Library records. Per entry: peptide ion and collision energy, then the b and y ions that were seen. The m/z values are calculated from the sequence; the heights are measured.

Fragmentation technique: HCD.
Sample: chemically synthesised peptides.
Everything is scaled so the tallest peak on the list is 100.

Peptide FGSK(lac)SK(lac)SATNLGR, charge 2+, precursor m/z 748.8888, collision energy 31
Peak: 175.1190 / 100.0 (y1)
Peak: 205.0972 / 15.2 (b2)
Peak: 232.1404 / 21.0 (y2)
Peak: 292.1292 / 17.8 (b3)
Peak: 345.2245 / 14.5 (y3)
Peak: 459.2674 / 2.9 (y4)
Peak: 492.2453 / 1.8 (b4)
Peak: 560.3151 / 17.5 (y5)
Peak: 579.2773 / 2.9 (b5)
Peak: 631.3522 / 9.1 (y6)
Peak: 718.3842 / 21.9 (y7)
Peak: 918.5003 / 13.9 (y8)
Peak: 937.4625 / 2.5 (b8)
Peak: 1005.5323 / 4.4 (y9)
Peak: 1152.5531 / 0.7 (b10)
Peak: 1265.6372 / 0.7 (b11)
Peak: 1292.6804 / 1.1 (y11)

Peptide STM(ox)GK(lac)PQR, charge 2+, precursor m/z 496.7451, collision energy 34
Peak: 175.1190 / 33.5 (y1)
Peak: 189.0870 / 13.3 (b2)
Peak: 400.2303 / 100.0 (y3)
Peak: 600.3464 / 12.4 (y4)
Peak: 657.3679 / 79.5 (y5)
Peak: 804.4033 / 35.6 (y6)

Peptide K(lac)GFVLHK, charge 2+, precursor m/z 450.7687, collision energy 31
Peak: 147.1128 / 100.0 (y1)
Peak: 258.1448 / 22.8 (b2)
Peak: 284.1717 / 35.2 (y2)
Peak: 309.1865 / 0.6 (b5(2+))
Peak: 350.7107 / 1.0 (y6(2+))
Peak: 377.7159 / 3.7 (b6(2+))
Peak: 397.2558 / 16.6 (y3)
Peak: 405.2133 / 32.0 (b3)
Peak: 496.3242 / 11.5 (y4)
Peak: 504.2816 / 11.0 (b4)
Peak: 643.3926 / 17.9 (y5)
Peak: 700.4141 / 40.8 (y6)
Peak: 754.4246 / 11.8 (b6)

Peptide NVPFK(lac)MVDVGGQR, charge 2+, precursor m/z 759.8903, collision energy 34
Peak: 175.1190 / 63.9 (y1)
Peak: 214.1186 / 27.8 (b2)
Peak: 303.1775 / 5.9 (y2)
Peak: 360.1990 / 6.4 (y3)
Peak: 417.2205 / 40.6 (y4)
Peak: 516.2889 / 90.8 (y5)
Peak: 531.2740 / 7.6 (y9(2+))
Peak: 631.3158 / 59.8 (y6)
Peak: 653.3347 / 13.3 (y11(2+))
Peak: 730.3842 / 59.2 (y7)
Peak: 789.3964 / 21.2 (b6)
Peak: 861.4247 / 100.0 (y8)
Peak: 1061.5408 / 50.1 (y9)
Peak: 1208.6093 / 14.7 (y10)
Peak: 1305.6620 / 36.3 (y11)

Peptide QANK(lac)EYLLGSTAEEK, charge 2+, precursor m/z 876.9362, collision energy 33
Peak: 147.1128 / 17.0 (y1)
Peak: 200.1030 / 18.5 (b2)
Peak: 276.1554 / 18.8 (y2)
Peak: 314.1459 / 27.1 (b3)
Peak: 405.1980 / 10.2 (y3)
Peak: 476.2351 / 19.0 (y4)
Peak: 514.2620 / 6.6 (b4)
Peak: 577.2828 / 18.6 (y5)
Peak: 643.3046 / 5.1 (b5)
Peak: 664.3148 / 14.8 (y6)
Peak: 720.3668 / 4.2 (y12(2+))
Peak: 721.3363 / 85.2 (y7)
Peak: 806.3679 / 4.6 (b6)
Peak: 834.4203 / 100.0 (y8)
Peak: 947.5044 / 43.5 (y9)
Peak: 1110.5677 / 60.4 (y10)
Peak: 1239.6104 / 33.3 (y11)
Peak: 1439.7264 / 9.8 (y12)
Peak: 1553.7693 / 6.3 (y13)

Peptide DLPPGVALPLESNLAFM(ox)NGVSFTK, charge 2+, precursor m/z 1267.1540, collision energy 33
Peak: 147.1128 / 36.5 (y1)
Peak: 229.1183 / 57.8 (b2)
Peak: 248.1605 / 26.9 (y2)
Peak: 395.2289 / 25.6 (y3)
Peak: 482.2609 / 100.0 (y4)
Peak: 579.3137 / 33.8 (b6)
Peak: 650.3508 / 97.9 (b7)
Peak: 763.4349 / 23.2 (b8)
Peak: 899.4291 / 41.9 (y8)
Peak: 1046.4976 / 30.7 (y9)
Peak: 1117.5347 / 36.8 (y10)
Peak: 1153.0985 / 81.1 (y22(2+))
Peak: 1431.6937 / 25.4 (y13)
Peak: 1770.8730 / 72.0 (y16)

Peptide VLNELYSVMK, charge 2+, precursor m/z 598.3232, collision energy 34
Peak: 147.1128 / 36.2 (y1)
Peak: 213.1598 / 43.2 (b2)
Peak: 278.1533 / 32.8 (y2)
Peak: 327.2027 / 11.7 (b3)
Peak: 377.2217 / 20.4 (y3)
Peak: 456.2453 / 4.3 (b4)
Peak: 464.2537 / 47.5 (y4)
Peak: 492.2469 / 4.0 (y8(2+))
Peak: 627.3171 / 56.4 (y5)
Peak: 740.4011 / 42.6 (y6)
Peak: 869.4437 / 28.6 (y7)
Peak: 983.4866 / 100.0 (y8)
Peak: 1096.5707 / 20.1 (y9)

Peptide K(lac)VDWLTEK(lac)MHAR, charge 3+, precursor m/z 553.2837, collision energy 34
Peak: 175.1190 / 20.4 (y1)
Peak: 192.1111 / 2.1 (y3(2+))
Peak: 246.1561 / 18.2 (y2)
Peak: 257.6314 / 2.1 (y4(2+))
Peak: 300.1918 / 14.0 (b2)
Peak: 357.6894 / 8.5 (y5(2+))
Peak: 357.6947 / 8.5 (b5(2+))
Peak: 383.2150 / 30.1 (y3)
Peak: 415.2187 / 20.7 (b3)
Peak: 422.2107 / 6.1 (y6(2+))
Peak: 472.7346 / 14.7 (y7(2+))
Peak: 472.7398 / 14.7 (b7(2+))
Peak: 514.2555 / 33.9 (y4)
Peak: 529.2766 / 13.7 (y8(2+))
Peak: 601.2980 / 4.8 (b4)
Peak: 622.3162 / 4.8 (y9(2+))
Peak: 679.8297 / 10.4 (y10(2+))
Peak: 714.3716 / 41.0 (y5)
Peak: 714.3821 / 41.0 (b5)
Peak: 729.3639 / 2.9 (y11(2+))
Peak: 843.4141 / 41.8 (y6)
Peak: 944.4619 / 100.0 (y7)
Peak: 944.4724 / 100.0 (b7)
Peak: 1057.5459 / 38.7 (y8)
Peak: 1243.6252 / 1.9 (y9)

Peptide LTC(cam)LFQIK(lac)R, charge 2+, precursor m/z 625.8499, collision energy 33
Peak: 175.1190 / 23.3 (y1)
Peak: 215.1390 / 14.1 (b2)
Peak: 375.2350 / 14.2 (y2)
Peak: 488.3191 / 17.1 (y3)
Peak: 616.3777 / 40.2 (y4)
Peak: 763.4461 / 100.0 (y5)
Peak: 876.5302 / 53.1 (y6)

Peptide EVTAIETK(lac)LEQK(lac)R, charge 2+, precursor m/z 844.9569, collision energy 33
Peak: 175.1190 / 19.3 (y1)
Peak: 229.1183 / 17.4 (b2)
Peak: 330.1660 / 18.2 (b3)
Peak: 375.2350 / 14.0 (y2)
Peak: 401.2031 / 19.3 (b4)
Peak: 503.2936 / 21.2 (y3)
Peak: 514.2871 / 5.8 (b5)
Peak: 523.7957 / 1.5 (y7(2+))
Peak: 632.3362 / 35.0 (y4)
Peak: 643.3297 / 1.1 (b6)
Peak: 745.4203 / 41.1 (y5)
Peak: 945.5364 / 27.3 (y6)
Peak: 1046.5841 / 54.0 (y7)
Peak: 1175.6266 / 100.0 (y8)
Peak: 1288.7107 / 36.5 (y9)
Peak: 1359.7478 / 14.5 (y10)
Peak: 1460.7955 / 15.2 (y11)